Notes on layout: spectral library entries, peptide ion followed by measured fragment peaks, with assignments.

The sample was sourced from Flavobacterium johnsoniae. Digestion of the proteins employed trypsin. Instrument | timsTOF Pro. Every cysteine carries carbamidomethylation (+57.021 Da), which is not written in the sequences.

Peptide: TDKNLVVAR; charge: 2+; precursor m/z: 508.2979
246.15|20 "y2"
282.18|4
292.17|5
323.13|5
326.18|4
327.17|5 "b3-H2O"
328.23|3
345.18|12 "b3"
345.23|7 "y3"
354.11|5
368.16|3
383.24|5
391.75|4 "y7-NH3(2+)"
398.20|4
407.15|4
424.72|5
441.20|7
441.72|5
444.29|45 "y4"
449.26|5 "y8-NH3(2+)"
450.23|4
457.77|4 "y8(2+)"
458.28|4 "y8(2+) isotope"
459.22|12 "b4"
459.58|5
460.24|5
462.24|3
462.77|4
469.45|5
486.79|5
491.27|6
499.73|4
499.79|14 "precursor-NH3(2+)"
547.22|5
555.27|3 "b5-NH3"
557.38|46 "y5"
567.36|7
572.30|4 "b5"
600.26|4
601.33|8
608.35|3
618.25|5
625.28|3
631.37|4
643.37|3
654.40|5 "y6-NH3"
655.39|4
656.40|5
659.38|4
671.37|9 "b6"
671.42|100 "y6"
682.38|7
742.42|4
752.44|7 "b7-H2O"
771.39|5
771.41|5
774.40|3
781.46|5
782.48|4 "y7-NH3"
799.51|44 "y7"
901.47|4
910.43|15
996.48|6
1015.58|69 "precursor"
Estimated probability: 0.99

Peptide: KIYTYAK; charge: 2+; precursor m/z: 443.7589
268.11|33
273.16|27
341.22|17
360.18|17
361.16|31
365.15|23
378.19|25
381.22|23 "y3"
387.24|21 "b3-H2O"
407.23|39
428.18|24
439.23|27
450.23|21
471.25|24
482.15|17
482.25|47
482.27|43 "y4"
485.35|27
501.23|27
506.30|18 "b4"
516.28|25
532.29|100
537.28|29
540.28|23
568.31|17
594.29|32
598.36|20
600.29|7
615.28|26
629.32|24
645.33|38 "y5"
667.39|27
674.43|37
685.41|18
724.40|17
727.27|20
758.40|49 "y6"
760.42|15
760.47|10
Estimated probability: 0.90

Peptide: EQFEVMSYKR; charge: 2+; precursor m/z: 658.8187
242.61|3
249.12|7
259.11|6
260.14|8
277.12|5
277.16|10
288.13|10
345.18|8
387.17|5 "b3-H2O"
388.18|7
442.18|5
442.21|8
460.17|7
466.28|10 "y3"
487.24|5
513.25|4
516.21|7 "b4-H2O"
516.22|6
530.23|6
530.77|7
531.25|8
541.24|7
542.22|7
553.31|4 "y4"
559.25|4
576.29|5
588.38|7
594.75|5
599.79|6
615.26|6
627.31|5
633.28|7 "b5"
635.28|4
641.80|13
649.81|33 "precursor-H2O(2+)"
650.57|4
656.30|6
660.82|9
664.34|5
684.35|45 "y5"
723.29|6
728.37|5
742.33|5
760.20|3
760.38|45
764.88|4
783.41|7 "y6"
783.49|6
785.41|7
795.32|3
866.35|4
883.28|4
909.15|5
912.46|26 "y7"
1001.49|6
1031.50|35
1032.53|4
1059.51|31 "y8"
1060.54|14
1061.00|6
1086.03|8
1094.04|4
1171.56|6
1316.64|100
Estimated probability: 0.99